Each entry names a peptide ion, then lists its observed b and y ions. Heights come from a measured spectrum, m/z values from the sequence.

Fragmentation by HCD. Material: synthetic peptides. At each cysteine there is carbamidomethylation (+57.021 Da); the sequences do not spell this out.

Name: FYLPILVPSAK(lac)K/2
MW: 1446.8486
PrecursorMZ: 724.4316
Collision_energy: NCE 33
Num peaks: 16
147.113 3 y(1)
311.139 52 b(2)
347.229 8 y(2)
418.266 5 y(3)
424.223 3 b(3)
505.298 4 y(4)
512.824 7 y(9) 2+
521.276 2 b(4)
569.366 1 y(10) 2+
602.351 100 y(5)
634.360 1 b(5)
701.419 22 y(6)
814.503 26 y(7)
927.587 7 y(8)
1024.640 45 y(9)
1137.724 4 y(10)

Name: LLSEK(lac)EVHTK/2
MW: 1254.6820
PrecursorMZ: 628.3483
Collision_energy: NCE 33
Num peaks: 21
147.113 6 y(1)
227.175 24 b(2)
248.160 11 y(2)
314.207 5 b(3)
385.219 22 y(3)
407.227 5 y(6) 2+
443.250 1 b(4)
471.748 3 y(7) 2+
484.288 11 y(4)
515.264 20 y(8) 2+
571.806 8 y(9) 2+
613.330 14 y(5)
643.366 1 b(5)
772.409 1 b(6)
813.446 24 y(6)
871.477 1 b(7)
942.489 14 y(7)
1008.536 2 b(8)
1029.521 100 y(8)
1109.584 2 b(9)
1142.605 9 y(9)

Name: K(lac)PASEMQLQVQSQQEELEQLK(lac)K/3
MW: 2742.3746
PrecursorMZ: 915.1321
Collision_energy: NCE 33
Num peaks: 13
147.113 42 y(1)
298.176 9 b(2)
347.229 9 y(2)
369.213 10 b(3)
480.274 8 y(7) 2+
588.372 87 y(4)
717.414 97 y(5)
830.498 82 y(6)
893.963 6 y(14) 2+
959.541 100 y(7)
1080.054 7 y(17) 2+
1088.583 10 y(8)
1142.542 43 b(19) 2+

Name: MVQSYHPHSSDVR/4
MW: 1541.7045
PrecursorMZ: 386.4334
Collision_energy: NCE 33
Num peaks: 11
175.119 17 y(1)
274.187 100 y(2)
350.672 9 y(6) 2+
389.214 6 y(3)
399.199 9 y(7) 2+
467.728 4 y(8) 2+
476.246 10 y(4)
563.278 27 y(5)
592.776 3 y(10) 2+
700.337 11 y(6)
797.390 51 y(7)

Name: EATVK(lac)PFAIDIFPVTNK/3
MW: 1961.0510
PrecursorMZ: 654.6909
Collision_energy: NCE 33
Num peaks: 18
147.113 14 y(1)
201.087 17 b(2)
261.156 14 y(2)
279.666 10 y(5) 2+
302.135 4 b(3)
353.200 4 y(6) 2+
362.203 34 y(3)
401.203 6 b(4)
558.325 100 y(5)
559.316 26 y(10) 2+
601.319 13 b(5)
705.393 40 y(6)
818.477 15 y(7)
845.440 5 b(7)
916.477 11 b(8)
933.504 37 y(8)
1046.588 15 y(9)
1117.625 5 y(10)

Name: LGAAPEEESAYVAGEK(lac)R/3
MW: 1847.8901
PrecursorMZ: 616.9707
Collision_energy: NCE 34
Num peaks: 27
171.113 9 b(2)
175.119 15 y(1)
242.150 16 b(3)
281.153 1 y(4) 2+
313.187 9 b(4)
316.672 6 y(5) 2+
366.206 2 y(6) 2+
375.235 22 y(2)
410.240 1 b(5)
504.278 8 y(3)
539.282 3 b(6)
561.299 71 y(4)
632.336 100 y(5)
668.325 3 b(7)
720.336 1 y(12) 2+
731.405 36 y(6)
797.368 3 b(8)
868.410 3 y(16) 2+
884.400 5 b(9)
894.468 17 y(7)
955.437 18 b(10)
965.505 4 y(8)
1052.537 6 y(9)
1118.500 11 b(11)
1181.580 2 y(10)
1217.568 1 b(12)
1310.622 2 y(11)

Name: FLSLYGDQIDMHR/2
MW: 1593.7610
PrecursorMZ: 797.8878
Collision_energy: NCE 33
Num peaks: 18
175.119 29 y(1)
261.160 47 b(2)
312.178 12 y(2)
348.192 41 b(3)
443.218 40 y(3)
461.276 2 b(4)
486.222 4 y(8) 2+
558.245 21 y(4)
567.753 12 y(9) 2+
624.296 3 y(10) 2+
667.812 6 y(11) 2+
671.329 13 y(5)
799.388 41 y(6)
914.415 16 y(7)
971.436 100 y(8)
1134.500 87 y(9)
1247.584 15 y(10)
1334.616 48 y(11)

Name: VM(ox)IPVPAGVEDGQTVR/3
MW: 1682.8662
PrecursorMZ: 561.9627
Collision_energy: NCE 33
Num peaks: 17
175.119 45 y(1)
247.111 35 b(2)
274.187 11 y(2)
360.195 33 b(3)
375.235 18 y(3)
457.248 9 b(4)
503.294 5 y(4)
556.316 62 b(5)
560.315 63 y(5)
564.786 11 y(11) 2+
675.342 62 y(6)
781.428 35 b(8)
804.385 100 y(7)
903.453 10 y(8)
960.474 34 y(9)
1031.512 20 y(10)
1128.564 13 y(11)